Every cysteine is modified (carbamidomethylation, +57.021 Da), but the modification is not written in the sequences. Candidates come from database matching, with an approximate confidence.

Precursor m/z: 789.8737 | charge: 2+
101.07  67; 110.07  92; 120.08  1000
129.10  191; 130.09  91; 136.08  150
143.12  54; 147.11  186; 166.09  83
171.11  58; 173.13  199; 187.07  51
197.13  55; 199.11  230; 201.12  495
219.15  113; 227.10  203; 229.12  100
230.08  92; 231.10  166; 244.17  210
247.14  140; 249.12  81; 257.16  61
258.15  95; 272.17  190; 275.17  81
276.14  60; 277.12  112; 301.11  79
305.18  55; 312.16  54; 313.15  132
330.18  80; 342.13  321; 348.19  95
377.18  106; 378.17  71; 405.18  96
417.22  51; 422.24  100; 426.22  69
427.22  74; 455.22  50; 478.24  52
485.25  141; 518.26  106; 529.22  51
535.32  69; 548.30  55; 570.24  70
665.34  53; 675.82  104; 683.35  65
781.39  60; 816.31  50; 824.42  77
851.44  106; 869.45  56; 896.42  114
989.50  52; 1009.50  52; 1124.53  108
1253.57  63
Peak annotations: y1 +K 147.11, y2 +Q 275.17, y3 +F 422.24, y4 +L 535.32, y6 +MD 781.39, y7 +D 896.42, y8 +I 1009.50, y9 +D 1124.53, y10 +E 1253.57, y11++ +P 675.82, b2 +DL 229.12, b4 +PE 455.22, b5 +D 570.24, y1-H2O 129.10, y1-NH3 130.09, y2-H2O 257.16, y2-NH3 258.15, a2 201.12, a4 427.22, PED internal 342.13, imm. Q 101.07, imm. F 120.08
Putative IDs:
#1 DLPEDIDMDLFQK (confidence 99%)
PTMs: none
Theoretical neutral mass: 1577.7283 Da
Precursor error: +2.9 ppm
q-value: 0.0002
Stretches of unproven order: D1-L2, M8-D9

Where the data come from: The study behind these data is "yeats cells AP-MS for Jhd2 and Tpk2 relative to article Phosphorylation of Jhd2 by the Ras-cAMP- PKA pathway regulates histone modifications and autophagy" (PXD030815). The origin of the sample is Saccharomyces cerevisiae. Sample details: material: affinity-purified protein complexes from cell lysate; medium: YPD rich medium; time: grown to OD600 1.0; extract: anti-FLAG or IgG bead affinity purification, on-bead trypsin digest. The digest was prepared with trypsin. The peptide ions were fragmented by HCD; the mass spectrometer was Q Exactive HF.